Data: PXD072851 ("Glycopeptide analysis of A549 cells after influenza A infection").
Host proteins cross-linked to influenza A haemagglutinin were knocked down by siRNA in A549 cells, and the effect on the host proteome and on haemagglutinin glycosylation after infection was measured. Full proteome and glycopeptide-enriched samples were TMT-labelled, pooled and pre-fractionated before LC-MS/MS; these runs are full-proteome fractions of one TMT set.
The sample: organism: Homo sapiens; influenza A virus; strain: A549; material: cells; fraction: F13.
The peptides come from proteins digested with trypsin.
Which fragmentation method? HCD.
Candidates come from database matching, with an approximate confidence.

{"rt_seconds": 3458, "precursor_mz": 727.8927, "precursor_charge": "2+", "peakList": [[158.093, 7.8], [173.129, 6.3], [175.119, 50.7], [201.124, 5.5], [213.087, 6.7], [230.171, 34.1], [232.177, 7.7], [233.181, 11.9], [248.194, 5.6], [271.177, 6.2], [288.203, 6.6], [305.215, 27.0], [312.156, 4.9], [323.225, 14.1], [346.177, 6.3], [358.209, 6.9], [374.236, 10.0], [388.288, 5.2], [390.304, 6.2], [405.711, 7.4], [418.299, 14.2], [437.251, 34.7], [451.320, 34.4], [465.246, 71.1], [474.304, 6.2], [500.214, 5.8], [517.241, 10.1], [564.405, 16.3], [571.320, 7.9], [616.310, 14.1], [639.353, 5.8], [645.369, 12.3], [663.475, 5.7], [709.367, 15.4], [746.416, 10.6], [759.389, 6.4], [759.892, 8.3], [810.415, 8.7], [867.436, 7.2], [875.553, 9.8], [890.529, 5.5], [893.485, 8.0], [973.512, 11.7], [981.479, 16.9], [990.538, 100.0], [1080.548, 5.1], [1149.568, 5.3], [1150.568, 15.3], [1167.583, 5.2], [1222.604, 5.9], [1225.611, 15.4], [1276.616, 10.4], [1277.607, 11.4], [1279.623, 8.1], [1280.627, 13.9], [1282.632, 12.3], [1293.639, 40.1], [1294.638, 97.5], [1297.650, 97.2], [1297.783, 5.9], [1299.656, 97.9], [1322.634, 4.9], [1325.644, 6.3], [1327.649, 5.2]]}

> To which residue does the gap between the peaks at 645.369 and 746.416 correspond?
Spacing 101.047 -> threonine (T), residue mass 101.048.

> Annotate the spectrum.
175.12 -> y1 +R, 288.20 -> y2 +I, 474.30 -> y4 +VS, 645.37 -> y6 +GN, 746.42 -> y7 +T, 893.49 -> y8 +F, 990.54 -> y9 +P, 465.25 -> b1 +[+304.2071]-C[+57.0215], 709.37 -> b3 +PF, 810.42 -> b4 +T, 867.44 -> b5 +G, 981.48 -> b6 +N, 1080.55 -> b7 +V, 1167.58 -> b8 +S, 158.09 -> y1-NH3, 271.18 -> y2-NH3, 358.21 -> y3-NH3, 571.32 -> y5-NH3, 973.51 -> y9-NH3, 1149.57 -> b8-H2O, 437.25 -> a1, 346.18 -> int PFT, 517.24 -> int PFTGN, 616.31 -> int PFTGNV, 305.22 -> whole tag

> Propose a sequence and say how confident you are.
[+304.2071]-C[+57.0215]PFTGNVSIR, probability 0.99

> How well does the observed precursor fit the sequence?
theoretical_mz=727.8909; error=+2.5 ppm.

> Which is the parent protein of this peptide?
Small ribosomal subunit protein uS17 (RPS11, P62280, Homo sapiens), residues 60 to 69.

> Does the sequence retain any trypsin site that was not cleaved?
No, none.

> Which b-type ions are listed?
b1, b3, b4, b5, b6, b7 and b8.